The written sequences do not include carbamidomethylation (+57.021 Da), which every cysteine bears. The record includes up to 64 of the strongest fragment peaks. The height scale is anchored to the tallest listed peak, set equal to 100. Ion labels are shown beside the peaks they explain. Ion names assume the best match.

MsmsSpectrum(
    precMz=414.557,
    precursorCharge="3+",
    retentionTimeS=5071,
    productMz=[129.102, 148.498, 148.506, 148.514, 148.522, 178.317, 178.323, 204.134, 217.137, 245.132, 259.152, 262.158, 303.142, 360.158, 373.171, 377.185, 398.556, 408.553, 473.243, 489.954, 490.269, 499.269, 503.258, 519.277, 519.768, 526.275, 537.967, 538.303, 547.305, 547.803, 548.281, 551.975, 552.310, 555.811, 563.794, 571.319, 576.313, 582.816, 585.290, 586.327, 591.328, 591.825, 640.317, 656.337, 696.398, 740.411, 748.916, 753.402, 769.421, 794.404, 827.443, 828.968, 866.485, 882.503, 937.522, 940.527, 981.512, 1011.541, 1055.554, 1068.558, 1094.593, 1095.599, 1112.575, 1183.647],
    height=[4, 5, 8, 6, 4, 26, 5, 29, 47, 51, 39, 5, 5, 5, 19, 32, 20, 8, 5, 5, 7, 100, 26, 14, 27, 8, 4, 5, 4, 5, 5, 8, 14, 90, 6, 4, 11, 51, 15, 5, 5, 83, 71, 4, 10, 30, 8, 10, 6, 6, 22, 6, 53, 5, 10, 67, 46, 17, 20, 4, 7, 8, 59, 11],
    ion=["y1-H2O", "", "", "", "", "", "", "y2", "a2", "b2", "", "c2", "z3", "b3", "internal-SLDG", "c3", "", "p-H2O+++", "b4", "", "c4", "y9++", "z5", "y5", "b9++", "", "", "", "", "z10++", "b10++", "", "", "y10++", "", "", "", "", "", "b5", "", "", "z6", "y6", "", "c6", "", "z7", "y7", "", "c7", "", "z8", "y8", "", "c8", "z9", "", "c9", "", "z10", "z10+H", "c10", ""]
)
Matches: {"MLDLIHSLDGK": "confident"}
Cleavages seen: 10 of 10
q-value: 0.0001
Measured neutral mass: 1240.649 Da

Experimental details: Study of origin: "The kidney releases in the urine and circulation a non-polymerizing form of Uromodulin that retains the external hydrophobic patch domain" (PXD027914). The sample: organism: Homo sapiens; method: Orbitrap Fusion Lumos, trypsin digest, EThcD. The proteins had been digested by trypsin. Ion dissociation was performed by EThcD.